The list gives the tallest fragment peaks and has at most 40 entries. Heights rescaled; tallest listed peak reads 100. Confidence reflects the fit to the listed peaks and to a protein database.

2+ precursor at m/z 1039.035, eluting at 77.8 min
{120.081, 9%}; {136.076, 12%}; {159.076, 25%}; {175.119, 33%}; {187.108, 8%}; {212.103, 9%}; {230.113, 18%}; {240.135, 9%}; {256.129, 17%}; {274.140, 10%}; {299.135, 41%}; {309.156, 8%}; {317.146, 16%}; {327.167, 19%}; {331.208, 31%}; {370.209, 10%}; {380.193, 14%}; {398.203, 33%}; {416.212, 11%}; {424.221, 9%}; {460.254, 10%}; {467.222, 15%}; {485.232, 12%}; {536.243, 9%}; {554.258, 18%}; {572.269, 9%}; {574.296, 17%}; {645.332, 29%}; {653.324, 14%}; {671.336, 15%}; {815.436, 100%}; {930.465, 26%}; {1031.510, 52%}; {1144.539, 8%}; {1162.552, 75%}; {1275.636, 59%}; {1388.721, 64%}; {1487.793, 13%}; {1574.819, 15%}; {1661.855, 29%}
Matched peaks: b2 159.08; y1 175.12; int(SV) 187.11; b3-H2O 212.10; b3 230.11; int(SVS-H2O) 256.13; int(SVS) 274.14; b4-H2O 299.14; b4 317.15; y3 331.21; b5-H2O 398.20; b5 416.21; y4 460.25; b6-H2O 485.23; b7-H2O 572.27; y5 574.30; y6 645.33; b8-H2O 671.34; y8 815.44; y9 930.47; y10 1031.51; y11-H2O 1144.54; y11 1162.55; y12 1275.64; y13 1388.72; y14 1487.79; y15 1574.82; y16 1661.86
Plausible peptides:
- SAASVSSVLLMTDGIANEGVR - 99%
Calculated monoisotopic mass: 2076.0521 Da | Share of listed intensity explained: 84% | Cleavages seen: 17 of 20 | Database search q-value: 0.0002 | Protein match: VWFA domain-containing protein (PTSG_11020, F2USG6) | Organism: Salpingoeca rosetta

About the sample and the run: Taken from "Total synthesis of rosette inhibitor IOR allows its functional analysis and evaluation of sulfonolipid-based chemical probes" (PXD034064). The protease used was trypsin.